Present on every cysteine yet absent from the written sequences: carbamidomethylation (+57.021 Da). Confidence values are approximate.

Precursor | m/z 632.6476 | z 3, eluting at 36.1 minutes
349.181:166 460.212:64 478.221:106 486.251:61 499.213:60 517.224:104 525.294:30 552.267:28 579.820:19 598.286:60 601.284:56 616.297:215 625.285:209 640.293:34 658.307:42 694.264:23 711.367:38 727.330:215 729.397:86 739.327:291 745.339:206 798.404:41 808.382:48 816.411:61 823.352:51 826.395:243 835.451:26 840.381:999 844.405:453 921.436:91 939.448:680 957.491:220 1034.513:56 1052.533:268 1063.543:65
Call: DLKEDGSVLVTNFESDK, confident
Molecular formula: C81H130N20O32; Theoretical neutral mass: 1894.9160 Da; Precursor mass error: +2.6 ppm; Explained intensity: 81%; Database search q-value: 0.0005; Neutral mass: 1894.921 Da
Assignments: y4 = 478.221 | y5 = 625.285 | y6 = 739.327 | y7 = 840.381 | y8 = 939.448 | y9 = 1052.533 | b4 = 486.251 | b5 = 601.284 | b6 = 658.307 | b7 = 745.339 | b8 = 844.405 | b9 = 957.491 | y4-H2O = 460.212 | y7-NH3 = 823.352 | y8-H2O = 921.436 | y9-H2O = 1034.513 | b6-H2O = 640.293 | b7-H2O = 727.330 | b8-H2O = 826.395 | a8 = 816.411

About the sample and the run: The specimen is from Arabidopsis thaliana. Sample details: strain: Col-0; time: 2.5 weeks growth; medium: soil, 16 hour photoperiod. Proteins were digested with trypsin. The mass spectrometer was Q Exactive.